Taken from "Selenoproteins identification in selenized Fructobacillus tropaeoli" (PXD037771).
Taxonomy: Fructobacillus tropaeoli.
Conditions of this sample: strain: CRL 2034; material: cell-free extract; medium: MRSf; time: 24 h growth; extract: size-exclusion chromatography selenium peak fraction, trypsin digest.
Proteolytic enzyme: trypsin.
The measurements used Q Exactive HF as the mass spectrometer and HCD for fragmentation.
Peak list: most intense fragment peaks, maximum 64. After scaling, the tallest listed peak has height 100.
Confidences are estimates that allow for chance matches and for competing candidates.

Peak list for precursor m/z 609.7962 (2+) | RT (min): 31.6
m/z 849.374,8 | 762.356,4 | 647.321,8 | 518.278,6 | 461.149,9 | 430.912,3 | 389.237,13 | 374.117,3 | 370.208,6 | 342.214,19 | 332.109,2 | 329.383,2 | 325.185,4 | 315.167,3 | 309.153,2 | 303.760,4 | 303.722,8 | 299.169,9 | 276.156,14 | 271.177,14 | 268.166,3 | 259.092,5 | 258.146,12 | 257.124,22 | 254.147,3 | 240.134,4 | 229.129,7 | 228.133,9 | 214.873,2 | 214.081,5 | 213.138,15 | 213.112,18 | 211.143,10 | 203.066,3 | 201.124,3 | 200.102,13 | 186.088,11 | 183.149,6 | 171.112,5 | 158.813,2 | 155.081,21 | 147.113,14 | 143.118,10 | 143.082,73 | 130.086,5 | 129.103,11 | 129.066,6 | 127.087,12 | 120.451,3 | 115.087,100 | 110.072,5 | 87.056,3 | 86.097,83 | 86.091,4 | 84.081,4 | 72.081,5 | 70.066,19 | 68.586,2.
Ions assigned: {"y1": 147.113, "y2": 276.156, "y3": 389.237, "y4": 518.278, "y5": 647.321, "y6": 762.356, "y7": 849.374, "b2": 143.082, "b3": 200.102, "b4": 257.124, "b5": 370.208, "y1-H2O": 129.103, "y1-NH3": 130.086, "y2-H2O": 258.146, "a2": 115.087, "a4": 229.129, "a5": 342.214, "int. AG": 129.066, "int. GL-CO": 143.118, "int. GL": 171.112, "int. AGG": 186.088, "int. LS": 201.124, "int. SD": 203.066, "int. GGL": 228.133, "int. EE": 259.092, "int. AGGL": 299.169, "int. GGLS": 315.167, "int. SDE": 332.109, "int. DEE": 374.117, "int. SDEE": 461.149, "K-NH3 immonium": 84.081, "L/I immonium": 86.097}
First choice: AAGGLSDEEIEK
Confidence: 99%
Runners-up: none in contention
PTMs: none; Mass error: +0.2 ppm; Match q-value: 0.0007; Protein: Chaperone protein DnaK (dnaK, A0ABN9YJH5); Residues: 474-485; Organism: Fructobacillus tropaeoli; Neutral mass: 1217.578 Da; Order not shown by the fragments: none